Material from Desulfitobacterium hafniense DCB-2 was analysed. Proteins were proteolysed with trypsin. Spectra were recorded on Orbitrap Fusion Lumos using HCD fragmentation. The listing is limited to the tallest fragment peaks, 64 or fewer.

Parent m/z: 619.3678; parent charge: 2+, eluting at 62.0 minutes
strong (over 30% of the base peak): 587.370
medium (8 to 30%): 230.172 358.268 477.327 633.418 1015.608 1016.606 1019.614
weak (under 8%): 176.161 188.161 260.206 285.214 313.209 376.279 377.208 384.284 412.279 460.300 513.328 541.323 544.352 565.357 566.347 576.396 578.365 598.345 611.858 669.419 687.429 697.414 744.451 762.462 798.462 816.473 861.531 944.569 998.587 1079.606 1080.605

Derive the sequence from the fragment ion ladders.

The precursor ion (m/z 619.3678, charge 2+) has a neutral mass of 1236.721 Da.

Here is the y series, read from the C-terminus and starting from water plus a proton (19.018):
y1 376.279: +357.261 = K(+229.16)
y2 477.327: +101.048 = T
y3 576.396: +99.069 = V
y4 633.418: +57.022 = G
y5 762.462: +129.044 = E
y6 861.531: +99.069 = V
From the end of the y ladder to the whole peptide (MH+): 376.20 = M(+15.99) with the terminal +229.16

The matching peptide is [+229.1629]-M[+15.9949]VEGVTK[+229.1629]; 1236.715 Da is its calculated mass.

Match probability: 99%
Fragment ions: y1 at 376.279, y2 at 477.327, y3 at 576.396, y4 at 633.418, y5 at 762.462, y6 at 861.531, b1 at 377.208, y1-18 at 358.268, y2-17 at 460.300, y5-18 at 744.451, b2-64 at 412.279, b3-64 at 541.323, b4-64 at 598.345, b5-64 at 697.414, b6-64 at 798.462, precursor-64(2+) at 587.370, whole tag at 230.172